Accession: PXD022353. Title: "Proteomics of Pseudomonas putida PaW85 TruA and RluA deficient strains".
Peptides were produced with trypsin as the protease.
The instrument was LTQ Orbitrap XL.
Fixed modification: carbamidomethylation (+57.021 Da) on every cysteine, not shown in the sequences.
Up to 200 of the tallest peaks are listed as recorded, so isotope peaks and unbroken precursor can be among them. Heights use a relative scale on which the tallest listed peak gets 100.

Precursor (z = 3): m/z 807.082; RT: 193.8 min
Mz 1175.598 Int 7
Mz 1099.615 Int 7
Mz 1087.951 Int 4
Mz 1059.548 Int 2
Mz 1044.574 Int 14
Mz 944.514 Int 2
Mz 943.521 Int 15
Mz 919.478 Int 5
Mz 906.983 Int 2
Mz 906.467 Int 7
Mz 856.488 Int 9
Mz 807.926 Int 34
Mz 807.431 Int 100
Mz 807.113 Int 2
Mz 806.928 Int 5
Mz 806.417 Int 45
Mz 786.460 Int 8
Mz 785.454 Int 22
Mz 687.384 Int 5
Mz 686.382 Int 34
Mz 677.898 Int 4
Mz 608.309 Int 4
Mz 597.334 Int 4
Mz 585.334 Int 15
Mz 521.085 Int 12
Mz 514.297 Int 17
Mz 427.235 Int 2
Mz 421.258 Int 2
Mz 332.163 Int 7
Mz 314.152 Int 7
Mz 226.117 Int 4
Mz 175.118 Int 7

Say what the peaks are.
y1 (175.118); internal PQ (226.117); b3-18 (314.152); b3 (332.163); b4-18 (427.235); y4 (514.297); y5 (585.334); b5 (608.309); y6 (686.382); y6+i (687.384); y7 (785.454); y7+i (786.460); y8 (856.488); y18^2 (906.467); y9 (943.521); y10 (1044.574); y11 (1175.598)

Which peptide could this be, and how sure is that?
VMTLYPGASPQVMTSAVTAPLER
Confidence in the match: firm